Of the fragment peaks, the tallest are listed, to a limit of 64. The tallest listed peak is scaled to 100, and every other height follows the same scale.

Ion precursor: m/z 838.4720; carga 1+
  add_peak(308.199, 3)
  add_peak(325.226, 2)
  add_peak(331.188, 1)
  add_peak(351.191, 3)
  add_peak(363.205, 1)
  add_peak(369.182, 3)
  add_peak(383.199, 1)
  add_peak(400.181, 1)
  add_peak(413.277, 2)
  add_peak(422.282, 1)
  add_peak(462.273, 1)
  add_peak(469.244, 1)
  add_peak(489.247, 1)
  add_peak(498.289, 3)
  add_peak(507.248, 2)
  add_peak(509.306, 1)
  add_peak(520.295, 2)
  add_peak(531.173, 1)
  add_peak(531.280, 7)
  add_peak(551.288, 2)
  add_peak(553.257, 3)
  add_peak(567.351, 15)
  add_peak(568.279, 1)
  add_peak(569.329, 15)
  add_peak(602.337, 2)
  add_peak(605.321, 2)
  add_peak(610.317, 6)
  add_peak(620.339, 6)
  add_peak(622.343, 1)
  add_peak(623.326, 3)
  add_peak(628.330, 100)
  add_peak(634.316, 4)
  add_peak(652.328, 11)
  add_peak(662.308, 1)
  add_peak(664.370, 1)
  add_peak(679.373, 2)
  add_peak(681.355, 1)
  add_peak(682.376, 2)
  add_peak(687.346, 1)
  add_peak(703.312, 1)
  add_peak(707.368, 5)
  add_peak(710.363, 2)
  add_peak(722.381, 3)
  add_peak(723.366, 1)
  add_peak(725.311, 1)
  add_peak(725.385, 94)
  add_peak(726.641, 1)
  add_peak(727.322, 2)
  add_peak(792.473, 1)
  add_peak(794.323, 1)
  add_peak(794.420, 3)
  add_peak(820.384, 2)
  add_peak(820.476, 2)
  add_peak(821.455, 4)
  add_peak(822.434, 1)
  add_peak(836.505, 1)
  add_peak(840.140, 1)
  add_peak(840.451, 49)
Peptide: IPPPQSSL, fair, 65%; alternatively IPPPGGTSL, speculative, 20%
The fragments do not clearly separate these candidates.
Measured neutral mass: 837.465 Da
Marked peaks (best match):
* 308.199 = b3
* 400.181 = internal PQSS
* 531.280 = y5
* 602.337 = b6-H2O
* 610.317 = y6-H2O
* 620.339 = b6
* 628.330 = y6
* 679.373 = a7
* 707.368 = b7
* 725.385 = y7
* 820.476 = p-H2O
* 821.455 = p-NH3

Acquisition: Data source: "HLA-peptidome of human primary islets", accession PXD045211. Origin (species): Homo sapiens. Recorded for this sample: material: pancreatic islets; clinical group: non-diabetic donor; treatment: none (untreated); extract: HLA class I-bound peptides (W6/32 immunoprecipitation). Note that the peptides were measured with no protease digestion. Instrument for these spectra: timsTOF SCP.